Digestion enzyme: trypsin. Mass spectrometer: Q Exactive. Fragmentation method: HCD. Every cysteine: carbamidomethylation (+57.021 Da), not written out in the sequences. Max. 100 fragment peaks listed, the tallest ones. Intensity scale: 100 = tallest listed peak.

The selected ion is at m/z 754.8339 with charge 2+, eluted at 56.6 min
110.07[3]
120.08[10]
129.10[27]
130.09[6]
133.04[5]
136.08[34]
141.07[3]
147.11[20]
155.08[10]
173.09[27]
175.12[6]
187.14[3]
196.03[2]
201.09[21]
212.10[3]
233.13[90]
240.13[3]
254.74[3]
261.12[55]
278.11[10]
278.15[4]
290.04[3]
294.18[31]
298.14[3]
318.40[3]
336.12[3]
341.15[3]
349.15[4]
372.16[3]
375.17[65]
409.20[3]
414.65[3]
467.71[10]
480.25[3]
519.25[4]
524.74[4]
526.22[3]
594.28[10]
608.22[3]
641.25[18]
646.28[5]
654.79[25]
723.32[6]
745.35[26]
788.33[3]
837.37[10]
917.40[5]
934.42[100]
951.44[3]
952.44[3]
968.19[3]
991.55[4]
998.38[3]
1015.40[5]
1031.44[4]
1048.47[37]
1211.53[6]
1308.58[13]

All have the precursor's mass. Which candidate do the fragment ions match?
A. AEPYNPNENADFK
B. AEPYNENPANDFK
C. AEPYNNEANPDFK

Chosen: A (AEPYNPNENADFK).

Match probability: 99%
Ions assigned:
- y8+, 934.42
- internal PY-CO, 233.13
- internal PYN, 375.17
- internal PY, 261.12
- y9+, 1048.47
- imm(Y), 136.08
- y2+, 294.18
- a2+, 173.09
- y1-H2O+, 129.10
- y11++, 654.79
- b2+, 201.09
- y1+, 147.11
- internal PNENAD, 641.25
- y11+, 1308.58
- y8++, 467.71
- internal YN, 278.11
- y5+, 594.28
- y7+, 837.37
- imm(F), 120.08
- y6+, 723.32
- y10+, 1211.53
- y1-NH3+, 130.09
- y11-NH3++, 646.28
- y8-NH3+, 917.40
- y9-NH3+, 1031.44
- y9++, 524.74
- y3+, 409.20
- internal PNE, 341.15
- y4+, 480.25
- b3+, 298.14